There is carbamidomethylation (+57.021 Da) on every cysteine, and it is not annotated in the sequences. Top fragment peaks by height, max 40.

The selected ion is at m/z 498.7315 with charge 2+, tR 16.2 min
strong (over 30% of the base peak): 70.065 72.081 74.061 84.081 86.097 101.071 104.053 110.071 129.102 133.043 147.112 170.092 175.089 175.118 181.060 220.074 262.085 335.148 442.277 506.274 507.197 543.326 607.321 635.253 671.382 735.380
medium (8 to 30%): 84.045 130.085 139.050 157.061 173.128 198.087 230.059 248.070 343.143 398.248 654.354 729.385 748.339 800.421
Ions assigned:
- 175.118: y1 +R
- 506.274: y4 +ALM(+15.99)
- 607.321: y5 +T
- 735.380: y6 +Q
- 262.085: b2 +NM(+15.99)
- 442.277: y4-64
- 543.326: y5-64
- 671.382: y6-64
- 198.087: b2-64
- 74.061: immonium T
- 84.045: immonium Q-17
- 86.097: immonium L/I
- 101.071: immonium Q
- 104.053: immonium M
What it could be:
- NM(+15.99)QTALM(+15.99)R | 98%
Modifications: oxidation on M2 and oxidation on M7; Formula: C38H69N13O14S2; Calculated mass: 995.4528 Da; Error: -4.4 ppm; Precursor neutral mass: 995.448 Da

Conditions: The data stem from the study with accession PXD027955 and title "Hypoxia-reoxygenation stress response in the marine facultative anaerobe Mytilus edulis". Species sampled: Mytilus edulis. Cleavage enzyme: trypsin. Acquisition instrument: Q Exactive.